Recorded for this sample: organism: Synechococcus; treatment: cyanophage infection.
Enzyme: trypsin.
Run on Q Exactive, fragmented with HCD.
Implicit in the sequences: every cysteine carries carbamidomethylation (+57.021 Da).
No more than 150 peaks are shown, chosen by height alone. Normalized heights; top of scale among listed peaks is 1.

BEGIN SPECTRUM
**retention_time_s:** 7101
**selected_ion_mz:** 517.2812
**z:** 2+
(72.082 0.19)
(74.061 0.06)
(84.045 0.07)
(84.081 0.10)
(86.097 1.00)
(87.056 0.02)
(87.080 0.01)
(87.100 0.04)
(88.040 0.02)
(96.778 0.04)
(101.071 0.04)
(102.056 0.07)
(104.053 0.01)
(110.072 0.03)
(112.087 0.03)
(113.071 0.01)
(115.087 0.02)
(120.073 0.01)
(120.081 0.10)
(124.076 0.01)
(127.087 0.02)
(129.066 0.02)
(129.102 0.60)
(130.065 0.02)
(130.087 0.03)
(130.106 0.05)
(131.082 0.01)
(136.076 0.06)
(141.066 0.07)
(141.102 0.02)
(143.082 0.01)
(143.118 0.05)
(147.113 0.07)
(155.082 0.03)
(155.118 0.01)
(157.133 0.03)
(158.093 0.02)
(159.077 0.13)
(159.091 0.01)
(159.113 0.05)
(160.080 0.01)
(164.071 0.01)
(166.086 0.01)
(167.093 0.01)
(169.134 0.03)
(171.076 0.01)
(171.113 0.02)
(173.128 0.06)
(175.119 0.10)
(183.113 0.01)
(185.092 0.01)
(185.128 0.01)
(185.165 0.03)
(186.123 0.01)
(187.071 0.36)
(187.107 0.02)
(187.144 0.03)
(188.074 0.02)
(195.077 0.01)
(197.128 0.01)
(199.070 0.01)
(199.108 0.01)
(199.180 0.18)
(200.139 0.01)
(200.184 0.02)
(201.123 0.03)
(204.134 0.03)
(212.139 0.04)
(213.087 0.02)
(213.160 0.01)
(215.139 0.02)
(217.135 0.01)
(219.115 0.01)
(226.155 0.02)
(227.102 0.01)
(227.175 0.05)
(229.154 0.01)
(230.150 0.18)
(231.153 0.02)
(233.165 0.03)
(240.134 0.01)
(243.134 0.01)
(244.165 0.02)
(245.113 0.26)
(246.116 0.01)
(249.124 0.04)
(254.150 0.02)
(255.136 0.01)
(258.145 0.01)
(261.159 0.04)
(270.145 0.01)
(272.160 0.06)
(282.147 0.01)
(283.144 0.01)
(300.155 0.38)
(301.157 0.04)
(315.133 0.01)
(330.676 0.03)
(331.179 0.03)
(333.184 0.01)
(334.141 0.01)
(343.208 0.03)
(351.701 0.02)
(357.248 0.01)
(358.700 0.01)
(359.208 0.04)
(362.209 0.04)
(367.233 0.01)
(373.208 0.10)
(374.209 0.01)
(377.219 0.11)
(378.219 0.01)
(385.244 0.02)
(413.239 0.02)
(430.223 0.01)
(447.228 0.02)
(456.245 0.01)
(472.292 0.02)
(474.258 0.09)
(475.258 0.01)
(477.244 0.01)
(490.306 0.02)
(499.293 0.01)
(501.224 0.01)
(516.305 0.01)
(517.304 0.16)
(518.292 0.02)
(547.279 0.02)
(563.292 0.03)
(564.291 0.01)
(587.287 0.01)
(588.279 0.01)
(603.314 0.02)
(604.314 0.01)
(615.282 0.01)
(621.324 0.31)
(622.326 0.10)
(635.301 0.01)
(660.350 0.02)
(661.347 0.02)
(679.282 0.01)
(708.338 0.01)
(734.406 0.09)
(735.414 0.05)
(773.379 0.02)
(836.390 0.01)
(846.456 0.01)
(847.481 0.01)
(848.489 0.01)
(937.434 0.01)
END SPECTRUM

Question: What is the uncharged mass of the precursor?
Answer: It is 1032.548 Da, since (m/z − 1.00728) × 2 gives that value.

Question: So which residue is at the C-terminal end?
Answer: Glutamate, i.e. E.

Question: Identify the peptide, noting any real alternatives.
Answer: GELIFTKPE (high, 99%)

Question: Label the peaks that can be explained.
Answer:
ion	m/z
immonium T	74.061
immonium E-H2O	84.045
immonium K-NH3	84.081
immonium L/I	86.097
immonium L/I iso1	87.100
immonium E	102.056
immonium F	120.081
a_2	159.077
a_2 iso1	160.080
b_2	187.071
b_2 iso1	188.074
int(LI-CO)	199.180
int(LI-CO) iso1	200.184
int(TK-H2O)	212.139
int(EL-CO)	215.139
int(KP)	226.155
y_2-H2O	227.102
int(LI)	227.175
int(TK)	230.150
int(TK) iso1	231.153
int(IF-CO)	233.165
int(EL)	243.134
y_2	245.113
y_2 iso1	246.116
int(FT)	249.124
int(IF)	261.159
a_3	272.160
b_3-H2O	282.147
b_3	300.155
b_3 iso1	301.157
y_6-H2O^2	358.700
int(FTK-H2O)	359.208
int(IFT)	362.209
y_3	373.208
y_3 iso1	374.209
int(FTK)	377.219
int(FTK) iso1	378.219
a_4	385.244
b_4	413.239
y_4-H2O	456.245
y_4	474.258
y_4 iso1	475.258
y_5-H2O	603.314
y_5-H2O iso1	604.314
y_5	621.324
y_5 iso1	622.326
y_6	734.406
y_6 iso1	735.414

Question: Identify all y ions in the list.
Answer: y2, y3, y4, y5 and y6.

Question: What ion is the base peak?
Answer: m/z: 86.097 | Ion: immonium L/I | Description: the immonium ion of leucine or isoleucine